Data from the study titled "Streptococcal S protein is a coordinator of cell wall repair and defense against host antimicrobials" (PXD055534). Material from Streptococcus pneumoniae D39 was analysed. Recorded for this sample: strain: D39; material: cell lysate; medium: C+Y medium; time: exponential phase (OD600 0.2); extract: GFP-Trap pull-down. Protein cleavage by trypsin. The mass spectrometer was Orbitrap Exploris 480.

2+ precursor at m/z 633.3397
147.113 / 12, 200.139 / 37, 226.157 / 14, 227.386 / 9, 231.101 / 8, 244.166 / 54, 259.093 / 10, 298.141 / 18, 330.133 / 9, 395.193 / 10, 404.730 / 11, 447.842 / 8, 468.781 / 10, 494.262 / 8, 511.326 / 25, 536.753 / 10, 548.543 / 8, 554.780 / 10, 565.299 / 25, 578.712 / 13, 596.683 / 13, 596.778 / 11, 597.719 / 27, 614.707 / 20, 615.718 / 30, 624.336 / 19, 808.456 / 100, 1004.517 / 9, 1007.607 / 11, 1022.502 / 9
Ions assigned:
147.113,y1 +K
244.166,y2 +P
511.326,y5 +PVA
808.456,y8 +PAE
404.730,y8^2
468.781,y9^2 +K
259.093,b2 +EE
330.133,b3 +A
226.157,y2-H2O
1004.517,b10-H2O
231.101,a2
624.336,prec-H2O^2
200.139,int. AK
298.141,int. PAE
395.193,int. PAEP
494.262,int. PAEPV
565.299,int. PAEPVA
Peptide matches:
* EEAKPAEPVAPK	99%
Modifications: none | Chemical formula: C56H92N14O19 | Theoretical neutral mass: 1264.6663 Da | Cleavages seen: 6 of 11 | Protein's organism: Streptococcus pneumoniae | Residues the ladder does not order: P5-E7, P8-A10